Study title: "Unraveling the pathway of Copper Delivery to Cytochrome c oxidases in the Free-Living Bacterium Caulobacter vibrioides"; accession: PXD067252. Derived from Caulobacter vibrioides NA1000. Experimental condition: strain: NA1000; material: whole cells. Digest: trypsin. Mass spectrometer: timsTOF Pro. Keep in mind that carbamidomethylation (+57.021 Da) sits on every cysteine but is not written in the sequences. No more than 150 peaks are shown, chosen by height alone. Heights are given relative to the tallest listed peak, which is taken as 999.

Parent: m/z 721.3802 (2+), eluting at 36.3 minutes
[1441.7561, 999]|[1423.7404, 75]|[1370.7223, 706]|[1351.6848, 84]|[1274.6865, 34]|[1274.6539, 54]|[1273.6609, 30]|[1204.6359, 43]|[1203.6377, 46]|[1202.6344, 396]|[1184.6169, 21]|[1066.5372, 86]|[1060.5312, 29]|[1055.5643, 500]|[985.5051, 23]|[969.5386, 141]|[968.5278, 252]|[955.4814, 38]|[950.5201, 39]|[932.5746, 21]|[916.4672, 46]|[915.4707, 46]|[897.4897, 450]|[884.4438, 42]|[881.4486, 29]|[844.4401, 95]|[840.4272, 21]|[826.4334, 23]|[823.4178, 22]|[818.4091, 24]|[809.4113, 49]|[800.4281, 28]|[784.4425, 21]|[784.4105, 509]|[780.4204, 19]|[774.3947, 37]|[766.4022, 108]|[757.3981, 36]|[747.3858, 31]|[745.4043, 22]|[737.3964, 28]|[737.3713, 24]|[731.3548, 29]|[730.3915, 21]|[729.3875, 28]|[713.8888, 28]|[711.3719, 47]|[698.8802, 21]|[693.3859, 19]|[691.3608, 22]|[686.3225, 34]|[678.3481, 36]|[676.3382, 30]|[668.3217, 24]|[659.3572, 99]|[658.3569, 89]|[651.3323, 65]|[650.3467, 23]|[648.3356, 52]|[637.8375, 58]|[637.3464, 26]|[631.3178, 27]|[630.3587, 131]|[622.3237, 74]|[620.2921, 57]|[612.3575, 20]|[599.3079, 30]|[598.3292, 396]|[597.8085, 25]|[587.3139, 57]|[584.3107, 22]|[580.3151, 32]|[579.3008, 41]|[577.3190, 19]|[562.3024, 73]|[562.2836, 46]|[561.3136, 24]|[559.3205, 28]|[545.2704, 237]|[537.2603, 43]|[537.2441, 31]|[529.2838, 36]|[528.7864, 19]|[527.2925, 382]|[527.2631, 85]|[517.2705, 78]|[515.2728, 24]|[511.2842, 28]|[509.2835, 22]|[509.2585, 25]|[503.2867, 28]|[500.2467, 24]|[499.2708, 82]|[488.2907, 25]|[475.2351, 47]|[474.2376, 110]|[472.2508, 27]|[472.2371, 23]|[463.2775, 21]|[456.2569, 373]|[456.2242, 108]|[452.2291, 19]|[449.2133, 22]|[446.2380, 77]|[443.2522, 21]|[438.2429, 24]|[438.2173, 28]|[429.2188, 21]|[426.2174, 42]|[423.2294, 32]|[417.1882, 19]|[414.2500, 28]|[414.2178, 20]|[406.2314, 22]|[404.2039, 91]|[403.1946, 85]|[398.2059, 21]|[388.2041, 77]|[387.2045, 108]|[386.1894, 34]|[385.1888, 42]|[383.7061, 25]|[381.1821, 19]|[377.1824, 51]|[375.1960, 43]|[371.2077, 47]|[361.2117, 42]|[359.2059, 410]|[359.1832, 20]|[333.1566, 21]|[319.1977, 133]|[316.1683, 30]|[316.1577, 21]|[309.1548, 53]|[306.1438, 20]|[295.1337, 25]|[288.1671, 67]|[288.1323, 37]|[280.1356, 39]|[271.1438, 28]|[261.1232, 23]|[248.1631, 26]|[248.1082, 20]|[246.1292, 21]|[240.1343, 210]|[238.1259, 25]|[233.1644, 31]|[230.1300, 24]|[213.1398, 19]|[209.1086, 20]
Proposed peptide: APAFSALWAAHATK (confidence 0.99)
Formula: C68H100N18O17
Theoretical neutral mass: 1440.7514 Da
Share of listed intensity explained: 69%
Cleavages seen: 13 of 13
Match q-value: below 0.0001
Species: Caulobacter vibrioides
Assignments: b_3 240.1343, y_2 248.1631, int(AFS-H2O) 288.1323, int(AFS) 306.1438, int(PAF) 316.1683, y_3 319.1977, a_4 359.2059, int(ALW) 371.2077, int(AFSA) 377.1824, y_7-H2O++ 383.7061, b_4 387.2045, int(PAFS) 403.1946, y_4-H2O 438.2429, a_5 446.2380, b_5-H2O 456.2242, y_4 456.2569, b_5 474.2376, y_5-H2O 509.2835, b_6-H2O 527.2631, y_5 527.2925, b_6 545.2704, b_11++ 562.2836, y_6-H2O 580.3151, b_12++ 597.8085, y_6 598.3292, a_7 630.3587, y_12++ 637.3464, b_13++ 648.3356, b_7 658.3569, y_7-H2O 766.4022, y_7 784.4105, b_8-H2O 826.4334, b_8 844.4401, y_8 897.4897, b_9 915.4707, b_9 M+1 916.4672, y_9-H2O 950.5201, y_9 968.5278, y_9 M+1 969.5386, y_10 1055.5643, y_11-H2O 1184.6169, y_11 1202.6344, y_11 M+1 1203.6377, y_11 M+2 1204.6359, y_12 1273.6609, y_13 1370.7223, prec 1441.7561